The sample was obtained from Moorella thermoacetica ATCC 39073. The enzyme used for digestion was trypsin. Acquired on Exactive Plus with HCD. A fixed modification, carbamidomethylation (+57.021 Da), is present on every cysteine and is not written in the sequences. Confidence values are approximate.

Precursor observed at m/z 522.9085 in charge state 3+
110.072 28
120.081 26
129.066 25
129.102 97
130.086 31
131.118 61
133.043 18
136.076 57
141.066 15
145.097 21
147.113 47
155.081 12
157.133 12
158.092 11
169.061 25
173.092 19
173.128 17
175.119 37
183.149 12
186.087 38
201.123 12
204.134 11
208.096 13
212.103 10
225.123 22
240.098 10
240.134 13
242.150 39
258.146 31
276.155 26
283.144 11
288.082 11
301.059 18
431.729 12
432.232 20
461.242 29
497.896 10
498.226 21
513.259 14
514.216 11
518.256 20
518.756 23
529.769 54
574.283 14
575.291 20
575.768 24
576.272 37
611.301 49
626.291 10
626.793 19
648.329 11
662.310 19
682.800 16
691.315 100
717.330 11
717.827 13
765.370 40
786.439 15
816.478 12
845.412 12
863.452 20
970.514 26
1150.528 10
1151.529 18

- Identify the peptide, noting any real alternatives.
  GQCYHRPYLGCR
Confidence in the match: very strong

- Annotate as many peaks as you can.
  H immonium	110.072
C(cam) immonium	133.043
Y immonium	136.076
a2	158.092
b2-NH3	169.061
y1	175.119
b2	186.087
y7 2+	461.242
y8 2+	529.769
y9 2+	611.301
y10-NH3 2+	682.800
y10 2+	691.315
y6	765.370

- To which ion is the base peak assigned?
  That peak, m/z 691.315, is y10 2+: the last 10 residues (CYHRPYLGCR), charge 2+.

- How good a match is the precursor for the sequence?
  The m/z should be 522.9066 in theory, so the error is +3.6 ppm.

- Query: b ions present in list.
  b2.